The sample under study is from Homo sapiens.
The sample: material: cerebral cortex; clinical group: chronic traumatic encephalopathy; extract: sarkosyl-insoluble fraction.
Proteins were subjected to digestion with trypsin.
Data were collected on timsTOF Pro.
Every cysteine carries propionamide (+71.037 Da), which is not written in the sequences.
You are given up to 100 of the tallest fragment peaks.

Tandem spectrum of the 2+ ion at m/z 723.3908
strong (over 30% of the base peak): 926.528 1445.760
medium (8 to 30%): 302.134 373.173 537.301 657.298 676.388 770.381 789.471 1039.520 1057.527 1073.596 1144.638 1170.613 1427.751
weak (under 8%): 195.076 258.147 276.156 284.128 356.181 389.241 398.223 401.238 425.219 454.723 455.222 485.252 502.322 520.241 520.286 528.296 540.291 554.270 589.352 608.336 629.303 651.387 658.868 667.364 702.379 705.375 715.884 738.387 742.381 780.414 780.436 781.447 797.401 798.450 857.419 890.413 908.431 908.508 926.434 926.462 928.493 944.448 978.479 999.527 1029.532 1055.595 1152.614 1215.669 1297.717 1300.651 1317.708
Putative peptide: (ac)-STAAFHISSLLEK
Match probability: 99%
Competing matches: -
Monoisotopic mass: 1444.7562 Da; Bond coverage: 11 of 12; Protein's organism: Homo sapiens; Order taken from the database: E12-K13
Annotated peaks: 258.147 (y(2)-H2O) | 276.156 (y(2)) | 284.128 (b(3)-H2O) | 302.134 (b(3)) | 373.173 (b(4)) | 389.241 (y(3)) | 401.238 (int(ISSL)) | 485.252 (int(FHIS)) | 502.322 (y(4)) | 520.241 (b(5)) | 528.296 (y(9)-H2O++) | 537.301 (y(9)++) | 589.352 (y(5)) | 608.336 (y(11)++) | 629.303 (a(6)) | 657.298 (b(6)) | 658.868 (y(12)++) | 676.388 (y(6)) | 770.381 (b(7)) | 789.471 (y(7)) | 857.419 (b(8)) | 908.508 (y(8)-H2O) | 926.434 (b(9)-H2O) | 926.528 (y(8)) | 944.448 (b(9)) | 1029.532 (a(10)) | 1039.520 (b(10)-H2O) | 1055.595 (y(9)-H2O) | 1057.527 (b(10)) | 1073.596 (y(9)) | 1144.638 (y(10)) | 1152.614 (b(11)-H2O) | 1170.613 (b(11)) | 1215.669 (y(11)) | 1445.760 (precursor)